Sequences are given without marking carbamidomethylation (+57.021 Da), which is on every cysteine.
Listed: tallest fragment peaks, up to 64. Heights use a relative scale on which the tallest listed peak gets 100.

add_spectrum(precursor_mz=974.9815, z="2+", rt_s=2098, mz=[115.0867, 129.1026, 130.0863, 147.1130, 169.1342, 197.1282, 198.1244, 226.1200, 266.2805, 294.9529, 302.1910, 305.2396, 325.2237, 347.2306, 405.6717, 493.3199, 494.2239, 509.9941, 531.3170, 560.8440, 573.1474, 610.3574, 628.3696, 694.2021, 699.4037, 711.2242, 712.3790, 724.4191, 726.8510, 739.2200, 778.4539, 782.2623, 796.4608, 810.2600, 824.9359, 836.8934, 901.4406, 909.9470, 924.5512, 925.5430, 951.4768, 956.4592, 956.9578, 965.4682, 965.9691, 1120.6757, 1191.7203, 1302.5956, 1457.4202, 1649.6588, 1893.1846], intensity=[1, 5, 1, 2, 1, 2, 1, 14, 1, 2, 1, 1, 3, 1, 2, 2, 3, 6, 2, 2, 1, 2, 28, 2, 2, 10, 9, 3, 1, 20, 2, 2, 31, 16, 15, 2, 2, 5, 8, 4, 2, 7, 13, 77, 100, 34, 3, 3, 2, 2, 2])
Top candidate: GGCPQPCAPVKPAPPSSLK via the M+1 peak (moderate); GGCPQ(deam)PCAPVKPAPPSSLK (very low)
Protein match: Rhophilin-1 (RHPN1, Q8TCX5)
Residues: 647-665
Organism: Homo sapiens
Precursor neutral mass: 1947.948 Da (M+1 peak)
What each peak is under the best match:
129.1026  y1-H2O
130.0863  y1-NH3
147.1130  y1
169.1342  internal PV-CO
197.1282  internal PV
198.1244  internal PQ-CO
226.1200  internal PQ
325.2237  internal PVK
347.2306  y3
531.3170  y5
560.8440  y11++
610.3574  y6-H2O
628.3696  y6
699.4037  y7
778.4539  y8-H2O
796.4608  y8
901.4406  b18++
924.5512  y9
965.9691  precursor-NH3++
1120.6757  y11
1191.7203  y12
1302.5956  b13-H2O

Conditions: The analysed material came from Homo sapiens. For these spectra the fragmentation method was HCD.